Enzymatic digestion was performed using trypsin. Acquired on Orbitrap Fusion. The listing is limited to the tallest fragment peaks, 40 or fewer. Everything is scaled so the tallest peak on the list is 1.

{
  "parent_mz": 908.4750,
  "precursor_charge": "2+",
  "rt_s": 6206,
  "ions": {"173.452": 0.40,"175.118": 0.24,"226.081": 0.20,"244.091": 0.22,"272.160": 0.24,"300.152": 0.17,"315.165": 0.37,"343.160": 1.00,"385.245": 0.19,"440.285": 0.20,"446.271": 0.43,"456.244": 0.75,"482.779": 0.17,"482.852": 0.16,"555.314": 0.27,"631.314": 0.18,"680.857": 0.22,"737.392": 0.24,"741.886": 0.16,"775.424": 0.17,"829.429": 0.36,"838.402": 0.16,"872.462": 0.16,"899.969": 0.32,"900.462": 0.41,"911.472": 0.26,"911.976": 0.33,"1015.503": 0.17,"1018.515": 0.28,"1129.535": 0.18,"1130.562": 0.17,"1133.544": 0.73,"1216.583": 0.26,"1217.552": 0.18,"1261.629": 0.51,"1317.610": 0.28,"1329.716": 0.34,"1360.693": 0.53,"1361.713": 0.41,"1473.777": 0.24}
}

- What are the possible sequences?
  [+42.0106]-SNVIVKDNETLDSALR
Posterior probability: 99%
Other candidates: none

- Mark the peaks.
  b3 (343.160) | b4 (456.244) | y10 (1133.544) | y12 (1360.693) | y11 (1261.629) | y4 (446.271) | a3 (315.165) | precursor-NH3++ (899.969) | y9 (1018.515) | b5 (555.314) | y1 (175.118) | y13 (1473.777) | y13++ (737.392) | y12++ (680.857) | b2 (244.091) | b2-H2O (226.081) | y11++ (631.314) | y7 (775.424)
Apparently also in the isolation window: TIGILTSGGDAPGMNAAIR (2+), giving b3 (272.160) | b4 (385.245) | y8 (829.429) | y9 (900.462) | y12 (1129.535) | y14 (1317.610)